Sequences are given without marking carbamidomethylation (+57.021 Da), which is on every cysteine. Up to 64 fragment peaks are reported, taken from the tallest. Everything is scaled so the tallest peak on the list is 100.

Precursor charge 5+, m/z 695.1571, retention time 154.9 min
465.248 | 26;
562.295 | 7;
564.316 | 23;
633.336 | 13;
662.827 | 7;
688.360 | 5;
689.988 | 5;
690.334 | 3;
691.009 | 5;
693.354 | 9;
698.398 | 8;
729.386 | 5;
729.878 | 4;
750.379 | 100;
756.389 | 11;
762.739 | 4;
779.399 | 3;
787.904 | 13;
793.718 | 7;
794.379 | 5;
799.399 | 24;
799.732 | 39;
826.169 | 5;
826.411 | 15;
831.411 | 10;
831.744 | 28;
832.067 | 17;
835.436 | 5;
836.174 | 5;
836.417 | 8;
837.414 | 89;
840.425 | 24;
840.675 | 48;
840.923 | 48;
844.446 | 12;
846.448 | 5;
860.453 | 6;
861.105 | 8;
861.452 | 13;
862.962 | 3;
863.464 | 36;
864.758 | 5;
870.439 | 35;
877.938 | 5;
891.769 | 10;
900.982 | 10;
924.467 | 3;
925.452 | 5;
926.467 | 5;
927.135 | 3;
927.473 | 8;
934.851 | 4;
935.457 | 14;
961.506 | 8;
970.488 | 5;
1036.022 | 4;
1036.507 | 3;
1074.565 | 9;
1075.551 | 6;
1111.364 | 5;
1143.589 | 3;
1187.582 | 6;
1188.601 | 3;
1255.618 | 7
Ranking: {"LGIRGSNTCEVHFENTRVPVENVLGEVGGGFK": "90%"}
Mods: only the fixed ones
Calculated mass: 3470.7365 Da
Precursor error: +3.6 ppm
Cleavages seen: 13 of 31
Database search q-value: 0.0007
Protein: Complex I assembly factor ACAD9, mitochondrial (Acad9, Q8JZN5)
Marked peaks: 465.248 is y5; 564.316 is y6; 662.827 is b12^2+; 691.009 is b18^3+; 693.354 is y7; 698.398 is b7; 750.379 is y8; 756.389 is b20^3+; 799.399 is b21^3+; 799.732 is b21^3+ M+1; 837.414 is b22^3+; 846.448 is y9-NH3; 863.464 is y9; 870.439 is b23^3+; 891.769 is y24^3+; 925.452 is y25^3+; 927.135 is b25^3+; 927.473 is b25^3+ M+1; 1036.022 is b18^2+; 1074.565 is y20^2+; 1075.551 is b19-H2O^2+; 1187.582 is b11; 1188.601 is y12-NH3; 1255.618 is b22^2+

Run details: The sample derives from Mus musculus. Sample details: material: primary hepatocytes; genotype: liver-specific Cluh knockout. The protease here was trypsin. Note that the data were acquired on Q Exactive with HCD fragmentation.